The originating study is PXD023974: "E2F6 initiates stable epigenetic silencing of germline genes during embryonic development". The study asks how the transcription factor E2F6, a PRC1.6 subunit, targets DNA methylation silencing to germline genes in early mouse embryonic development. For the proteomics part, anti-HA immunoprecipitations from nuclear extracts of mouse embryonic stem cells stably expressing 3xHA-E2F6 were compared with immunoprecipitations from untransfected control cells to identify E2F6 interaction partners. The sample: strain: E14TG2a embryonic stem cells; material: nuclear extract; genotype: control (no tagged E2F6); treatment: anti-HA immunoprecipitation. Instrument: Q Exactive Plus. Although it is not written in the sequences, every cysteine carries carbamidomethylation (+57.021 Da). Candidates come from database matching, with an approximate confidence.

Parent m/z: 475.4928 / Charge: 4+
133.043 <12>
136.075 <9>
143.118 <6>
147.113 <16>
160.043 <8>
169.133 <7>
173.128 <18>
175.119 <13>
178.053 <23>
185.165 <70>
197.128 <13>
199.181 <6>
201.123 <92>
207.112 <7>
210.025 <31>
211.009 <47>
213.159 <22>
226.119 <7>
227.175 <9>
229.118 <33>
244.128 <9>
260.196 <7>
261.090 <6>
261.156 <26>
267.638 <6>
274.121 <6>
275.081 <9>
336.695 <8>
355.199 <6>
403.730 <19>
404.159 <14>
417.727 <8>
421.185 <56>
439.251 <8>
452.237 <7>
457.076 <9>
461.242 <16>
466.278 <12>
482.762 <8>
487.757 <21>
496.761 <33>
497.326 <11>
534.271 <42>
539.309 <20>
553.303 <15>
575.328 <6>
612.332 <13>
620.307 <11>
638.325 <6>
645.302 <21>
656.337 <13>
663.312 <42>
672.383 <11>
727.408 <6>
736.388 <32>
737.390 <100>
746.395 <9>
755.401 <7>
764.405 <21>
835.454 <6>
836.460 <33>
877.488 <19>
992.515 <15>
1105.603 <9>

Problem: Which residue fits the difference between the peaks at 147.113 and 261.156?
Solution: The gap amounts to 114.043; the matching residue is asparagine (N) at residue mass 114.043.

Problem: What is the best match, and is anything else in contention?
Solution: DLSGKHPVSALMEICNK
Certainty: 99%
Also possible: -

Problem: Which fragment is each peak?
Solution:
  133.043 C(cam) immonium
  147.113 y1
  169.133 int(PV-CO)
  197.128 int(PV)
  201.123 a2
  229.118 b2
  244.128 y2-NH3
  261.090 int(ME)
  261.156 y2
  267.638 y4++
  274.121 int(IC)
  275.081 int(CN)
  355.199 int(PVSA)
  404.159 y3-NH3
  417.727 b8++
  421.185 y3
  452.237 b9-H2O++
  461.242 b9++
  487.757 b10-H2O++
  496.761 b10++
  534.271 y4
  553.303 b11++
  638.325 b6
  645.302 y5-H2O
  663.312 y5
  992.515 b10
  1105.603 b11